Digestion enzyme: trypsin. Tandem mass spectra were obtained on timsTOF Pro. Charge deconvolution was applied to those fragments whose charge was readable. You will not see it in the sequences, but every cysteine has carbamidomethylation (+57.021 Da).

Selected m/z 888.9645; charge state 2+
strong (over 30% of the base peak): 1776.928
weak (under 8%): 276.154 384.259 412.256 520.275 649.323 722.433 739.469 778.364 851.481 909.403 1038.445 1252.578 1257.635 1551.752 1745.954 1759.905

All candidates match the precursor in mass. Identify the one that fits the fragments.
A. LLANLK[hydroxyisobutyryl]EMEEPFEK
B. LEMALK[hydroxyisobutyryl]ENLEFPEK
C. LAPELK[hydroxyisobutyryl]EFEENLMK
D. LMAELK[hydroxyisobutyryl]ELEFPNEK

The peptide is LLANLK[hydroxyisobutyryl]EMEEPFEK (A). In terms of matched b and y ions, the counts are 10 for A, 4 for B, 0 for C and 1 for D.

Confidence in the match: 0.90
Ions assigned: y(8) 1038.45, y(4) 520.28, y(9) 1252.58, y(7) 909.40, b(6) 739.47, y(6) 778.36, b(4) 412.26, y(5) 649.32, b(10) 1257.64, y(2) 276.15, b(7)-NH3 851.48, a(4) 384.26